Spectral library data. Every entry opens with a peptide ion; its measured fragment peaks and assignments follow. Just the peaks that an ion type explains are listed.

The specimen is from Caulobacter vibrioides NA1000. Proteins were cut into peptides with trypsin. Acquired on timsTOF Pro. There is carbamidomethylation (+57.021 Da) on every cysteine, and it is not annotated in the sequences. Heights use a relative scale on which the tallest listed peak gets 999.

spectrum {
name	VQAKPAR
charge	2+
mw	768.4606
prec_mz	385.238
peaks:
  769.466,25 precursor
  670.399,295 y6
  653.375,152 y6-NH3
  542.340,999 y5
  525.318,34 y5-NH3
  471.303,335 y4
  454.276,51 y4-NH3
  343.208,503 y3
  326.184,267 y3-NH3
  325.197,51 y3-H2O
  246.158,15 y2
  229.129,16 y2-NH3
  211.107,17 b2-NH3
}
Confidence: 99%

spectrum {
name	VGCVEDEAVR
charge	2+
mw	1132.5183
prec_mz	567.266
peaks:
  1034.442,236 y9
  817.409,701 y7
  718.334,999 y6
  589.297,482 y5
  474.262,326 y4
}
Confidence: 99%

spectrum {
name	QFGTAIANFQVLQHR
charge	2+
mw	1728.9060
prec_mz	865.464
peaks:
  1729.912,999 precursor
  1225.695,72 y10
  1112.602,261 y9
  801.442,40 y14(2+)
  780.448,170 y6
  763.428,40 y6-NH3
  618.317,142 b6
  601.293,77 b6-NH3
  590.327,53 a6
  553.318,100 y4
  505.239,42 b5
  488.213,85 b5-NH3
  440.228,55 y3
  416.189,38 b4-H2O
  312.176,55 y2
}
Confidence: 99%

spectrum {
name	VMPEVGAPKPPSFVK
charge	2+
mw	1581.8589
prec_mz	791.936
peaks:
  1582.865,999 precursor
  1483.811,68 y14
  1352.756,692 y13
  1126.666,15 y11
  1027.588,81 y10
  899.531,110 y8
  802.475,18 y7
  684.338,80 b7
  674.389,52 y6
  656.388,13 y6-H2O
  514.300,16 y10(2+)
  246.183,19 y2
  231.116,29 b2
}
Confidence: 99%